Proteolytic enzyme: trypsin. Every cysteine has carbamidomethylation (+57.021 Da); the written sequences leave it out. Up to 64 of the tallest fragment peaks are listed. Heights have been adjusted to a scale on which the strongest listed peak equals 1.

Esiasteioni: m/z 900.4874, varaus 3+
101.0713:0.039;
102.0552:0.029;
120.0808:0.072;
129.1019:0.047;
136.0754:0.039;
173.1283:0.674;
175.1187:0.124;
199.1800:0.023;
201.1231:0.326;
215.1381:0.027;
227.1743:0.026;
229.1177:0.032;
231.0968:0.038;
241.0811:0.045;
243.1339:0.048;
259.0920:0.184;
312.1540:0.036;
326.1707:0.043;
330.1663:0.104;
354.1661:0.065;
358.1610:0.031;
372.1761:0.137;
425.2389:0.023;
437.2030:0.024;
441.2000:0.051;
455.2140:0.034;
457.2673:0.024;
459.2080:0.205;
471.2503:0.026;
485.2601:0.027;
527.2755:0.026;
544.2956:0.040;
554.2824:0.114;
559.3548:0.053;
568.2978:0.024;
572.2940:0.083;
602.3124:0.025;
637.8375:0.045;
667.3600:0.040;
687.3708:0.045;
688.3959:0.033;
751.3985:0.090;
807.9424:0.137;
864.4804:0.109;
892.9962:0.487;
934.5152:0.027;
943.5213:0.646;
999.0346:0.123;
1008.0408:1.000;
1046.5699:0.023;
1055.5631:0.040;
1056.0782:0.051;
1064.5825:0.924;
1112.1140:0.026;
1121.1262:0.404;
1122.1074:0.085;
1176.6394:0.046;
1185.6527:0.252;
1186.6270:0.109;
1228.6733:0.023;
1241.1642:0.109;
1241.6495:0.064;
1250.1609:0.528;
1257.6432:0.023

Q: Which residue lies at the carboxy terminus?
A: R, arginine.

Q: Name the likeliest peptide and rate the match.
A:
1. TVEELLETGLIQVATREEELSAIR, probability 99%

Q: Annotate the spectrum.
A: 101.0713 = imm Q; 102.0552 = imm E; 173.1283 = a2; 175.1187 = y1; 199.1800 = int. LL-CO; 201.1231 = b2; 215.1381 = int. EL-CO; 227.1743 = int. LL; 229.1177 = int. VE; 231.0968 = int. ET; 241.0811 = int. EE-H2O; 243.1339 = int. EL; 259.0920 = int. EE; 312.1540 = b3-H2O; 330.1663 = b3; 354.1661 = int. EEL-H2O; 358.1610 = int. VEE; 372.1761 = int. EEL; 441.2000 = b4-H2O; 457.2673 = int. LLET; 459.2080 = b4; 485.2601 = int. EELL; 544.2956 = a5; 554.2824 = b5-H2O; 559.3548 = y5; 572.2940 = b5; 602.3124 = y10++; 637.8375 = y11++; 667.3600 = b6-H2O; 687.3708 = y12++; 688.3959 = y6; 751.3985 = y13++; 807.9424 = y14++; 864.4804 = y15++; 892.9962 = y16++; 934.5152 = y17-H2O++; 943.5213 = y17++; 999.0346 = y18-H2O++; 1008.0408 = y18++; 1056.0782 = y19-NH3++; 1064.5825 = y19++; 1112.1140 = y20-H2O++; 1121.1262 = y20++; 1176.6394 = y21-H2O++; 1185.6527 = y21++; 1241.1642 = y22-H2O++; 1241.6495 = y22-NH3++; 1250.1609 = y22++; 1257.6432 = y11-NH3

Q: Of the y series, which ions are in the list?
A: y1, y5, y6, y10, y11, y12, y13, y14, y15, y16, y17, y18, y19, y20, y21 and y22.

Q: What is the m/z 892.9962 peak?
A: The peak at m/z 892.9962 is assigned to y16++, which represents the last 16 residues (GLIQVATREEELSAIR), charge 2+.

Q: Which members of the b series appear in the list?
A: b2, b3, b4 and b5.